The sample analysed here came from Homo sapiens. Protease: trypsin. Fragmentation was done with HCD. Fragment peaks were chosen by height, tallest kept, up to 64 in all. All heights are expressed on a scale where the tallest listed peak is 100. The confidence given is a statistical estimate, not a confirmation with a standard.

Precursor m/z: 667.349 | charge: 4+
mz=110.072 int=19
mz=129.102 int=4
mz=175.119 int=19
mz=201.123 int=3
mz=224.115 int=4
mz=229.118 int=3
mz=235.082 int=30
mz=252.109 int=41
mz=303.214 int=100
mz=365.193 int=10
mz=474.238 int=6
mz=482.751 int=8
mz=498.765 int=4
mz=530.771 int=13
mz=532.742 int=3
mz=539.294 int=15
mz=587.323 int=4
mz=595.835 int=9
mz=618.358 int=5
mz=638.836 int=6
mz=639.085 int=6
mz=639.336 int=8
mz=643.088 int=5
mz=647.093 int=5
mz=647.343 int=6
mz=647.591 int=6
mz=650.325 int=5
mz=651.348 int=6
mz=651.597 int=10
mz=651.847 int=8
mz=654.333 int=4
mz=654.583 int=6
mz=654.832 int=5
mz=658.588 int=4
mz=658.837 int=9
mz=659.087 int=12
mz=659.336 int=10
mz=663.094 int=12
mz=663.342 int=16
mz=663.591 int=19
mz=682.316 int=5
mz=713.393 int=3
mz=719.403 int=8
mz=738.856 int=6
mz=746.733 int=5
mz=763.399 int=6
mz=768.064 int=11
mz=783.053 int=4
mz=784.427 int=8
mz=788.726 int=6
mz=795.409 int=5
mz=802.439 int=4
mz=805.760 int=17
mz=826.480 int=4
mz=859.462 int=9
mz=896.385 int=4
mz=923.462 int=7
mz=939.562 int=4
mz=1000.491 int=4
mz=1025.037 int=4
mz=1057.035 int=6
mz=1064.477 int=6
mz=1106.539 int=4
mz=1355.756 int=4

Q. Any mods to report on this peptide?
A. Yes. Present: oxidation on M17.

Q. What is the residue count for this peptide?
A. Peptide length = 23 residues.

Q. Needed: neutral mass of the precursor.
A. 2665.367 Da; that is (m/z − 1.00728) times 4.

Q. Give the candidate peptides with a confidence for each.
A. NHLTDRLNLIITSDHGM[Oxidation]TTVDKR - 99%

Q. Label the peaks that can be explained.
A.
- 110.072: H immonium
- 175.119: y1+
- 201.123: internal-TV
- 224.115: a2+
- 235.082: b2-NH3+
- 252.109: b2+
- 303.214: y2+
- 365.193: b3+
- 474.238: b8-NH3++
- 482.751: b8++
- 539.294: b9++
- 587.323: b10-NH3++
- 595.835: b10++
- 618.358: y5+
- 638.836: y22++++
- 639.085: y22++++ M+1
- 639.336: y22++++ M+2
- 651.348: parent-CH4SO++++
- 651.597: parent-CH4SO++++ M+1
- 651.847: parent-CH4SO++++ M+2
- 663.094: parent-NH3++++
- 663.342: parent-NH3++++ M+1
- 663.591: parent-NH3++++ M+2
- 682.316: y12++
- 719.403: y6+
- 738.856: y13++
- 768.064: y20+++
- 788.726: b21+++
- 802.439: y7-CH4SO+
- 805.760: y21+++
- 859.462: y8-CH4SO+
- 923.462: y8+